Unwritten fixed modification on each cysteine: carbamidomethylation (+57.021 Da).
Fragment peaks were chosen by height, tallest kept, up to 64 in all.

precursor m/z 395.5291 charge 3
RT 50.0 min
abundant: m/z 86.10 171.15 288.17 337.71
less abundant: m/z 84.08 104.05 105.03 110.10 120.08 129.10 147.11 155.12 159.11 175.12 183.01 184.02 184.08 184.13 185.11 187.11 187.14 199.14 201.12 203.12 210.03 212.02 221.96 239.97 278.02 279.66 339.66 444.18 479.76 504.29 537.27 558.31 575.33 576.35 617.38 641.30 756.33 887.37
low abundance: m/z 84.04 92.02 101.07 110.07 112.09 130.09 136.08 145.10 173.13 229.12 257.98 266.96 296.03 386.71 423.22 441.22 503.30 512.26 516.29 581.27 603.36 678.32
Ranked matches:
* VVVMDEAHER 0.99
Chemical formula: C49H81N15O17S | Bonds covered: 7 of 9 | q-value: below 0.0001 | Measured neutral mass: 1183.565 Da | Order taken from the database: H8-E9
Peak annotations: imm. E-H2O = 84.04; imm. M = 104.05; imm. H = 110.07; imm. R-NH3 = 112.09; a2 = 171.15; y1 = 175.12; b2 = 199.14; y3 = 441.22; y7++ = 444.18; y4 = 512.26; y5 = 641.30; y6 = 756.33; y7 = 887.37

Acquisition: Sample from Arabidopsis thaliana. Sample conditions: material: seedlings, GFP immunoprecipitate. Proteins were proteolysed with trypsin. Acquisition was done on Q Exactive Plus.